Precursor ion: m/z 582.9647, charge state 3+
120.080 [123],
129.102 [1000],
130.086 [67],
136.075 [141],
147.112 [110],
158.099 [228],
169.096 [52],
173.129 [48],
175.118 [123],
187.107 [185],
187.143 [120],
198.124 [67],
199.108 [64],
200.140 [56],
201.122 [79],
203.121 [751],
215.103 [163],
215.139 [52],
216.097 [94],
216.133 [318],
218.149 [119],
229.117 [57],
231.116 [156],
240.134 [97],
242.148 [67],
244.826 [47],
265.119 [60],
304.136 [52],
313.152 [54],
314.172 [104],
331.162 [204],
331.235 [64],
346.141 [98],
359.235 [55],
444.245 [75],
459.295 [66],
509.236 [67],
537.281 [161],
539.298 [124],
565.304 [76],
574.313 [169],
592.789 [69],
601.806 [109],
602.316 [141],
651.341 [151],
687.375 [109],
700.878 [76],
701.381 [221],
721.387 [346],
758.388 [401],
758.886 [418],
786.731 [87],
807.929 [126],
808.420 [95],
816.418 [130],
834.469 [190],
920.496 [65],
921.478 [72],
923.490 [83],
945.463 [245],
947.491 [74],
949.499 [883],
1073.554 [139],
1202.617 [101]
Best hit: MVDNFRPLQPLM[+15.9949]NR
Assignment confidence: 0.75
Lower-ranked matches: nothing close
Precursor neutral mass: 1745.872 Da
Ion assignments:
203.121  a2
758.886  y12^2
701.381  y11^2
231.116  b2
120.080  imm. F
175.118  y1
346.141  b3
808.420  y13^2
444.245  y7^2

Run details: Sample origin: Homo sapiens. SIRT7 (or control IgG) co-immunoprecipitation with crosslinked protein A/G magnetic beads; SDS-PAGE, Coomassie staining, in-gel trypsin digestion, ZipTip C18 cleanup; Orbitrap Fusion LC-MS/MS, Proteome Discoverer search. The sample: strain: HaCaT; material: keratinocyte cell lysate; medium: DMEM with 10% fetal bovine serum. The proteins underwent trypsin digestion. Setup: Orbitrap Fusion, HCD.